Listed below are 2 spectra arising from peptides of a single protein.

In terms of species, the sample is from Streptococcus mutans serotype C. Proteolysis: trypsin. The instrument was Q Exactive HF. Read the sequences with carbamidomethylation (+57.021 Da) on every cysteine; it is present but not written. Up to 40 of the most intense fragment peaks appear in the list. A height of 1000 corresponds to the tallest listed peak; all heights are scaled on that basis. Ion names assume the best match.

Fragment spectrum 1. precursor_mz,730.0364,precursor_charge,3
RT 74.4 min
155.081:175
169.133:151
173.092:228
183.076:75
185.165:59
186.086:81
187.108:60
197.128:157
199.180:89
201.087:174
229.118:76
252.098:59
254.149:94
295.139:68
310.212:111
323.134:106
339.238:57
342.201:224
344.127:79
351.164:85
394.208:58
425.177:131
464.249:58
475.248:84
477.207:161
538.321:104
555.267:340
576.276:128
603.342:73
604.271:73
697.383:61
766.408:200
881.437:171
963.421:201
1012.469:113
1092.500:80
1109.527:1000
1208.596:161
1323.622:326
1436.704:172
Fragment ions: internal GP at 155.081, internal PV-28 at 169.133, a2 at 173.092, b2-18 at 183.076, internal AN at 186.086, internal PV at 197.128, b2 at 201.087, internal ID at 229.118, internal GPV at 254.149, internal PVL at 310.212, internal LID at 342.201, internal PMD at 344.127, b5-18 at 425.177, y4 at 475.248, internal PVLID at 538.321, y9^2+ at 555.267, y5 at 603.342, y6 at 766.408, y7 at 881.437, y8 at 1012.469, y9-17 at 1092.500, y9 at 1109.527, y10 at 1208.596, y11 at 1323.622, y12 at 1436.704
Proposed sequence: EAANGPVLIDVPMDYKDNVK (confidence 99%)

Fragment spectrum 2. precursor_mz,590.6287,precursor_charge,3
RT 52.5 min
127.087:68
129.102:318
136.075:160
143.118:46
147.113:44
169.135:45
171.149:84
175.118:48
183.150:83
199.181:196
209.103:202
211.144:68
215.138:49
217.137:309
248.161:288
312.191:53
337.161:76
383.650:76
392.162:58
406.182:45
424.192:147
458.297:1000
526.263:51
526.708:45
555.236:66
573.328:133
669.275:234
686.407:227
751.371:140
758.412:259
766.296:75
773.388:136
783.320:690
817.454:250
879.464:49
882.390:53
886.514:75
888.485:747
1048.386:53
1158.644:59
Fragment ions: y1-18 at 129.102, y1 at 147.113, internal PI-28 at 183.150, b2 at 209.103, internal PI at 211.144, internal IT at 215.138, y2 at 248.161, internal PIT at 312.191, b3 at 337.161, b7-17^2+ at 383.650, b7^2+ at 392.162, b4-18 at 406.182, b4 at 424.192, y4 at 458.297, b5 at 555.236, y5 at 573.328, b6 at 669.275, y6 at 686.407, b7-17 at 766.296, b7 at 783.320, y7 at 817.454, b8 at 882.390, y8 at 888.485
Proposed sequence: AHQSMNNVAMLDPITK (confidence 99%)

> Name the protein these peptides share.
Acetolactate synthase AlsS (alsS, A0AAX1K318).

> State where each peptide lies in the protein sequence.
AHQSMNNVAMLDPITK (115-130), EAANGPVLIDVPMDYKDNVK (529-548).

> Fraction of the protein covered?
Coverage 6% (36/559 residues).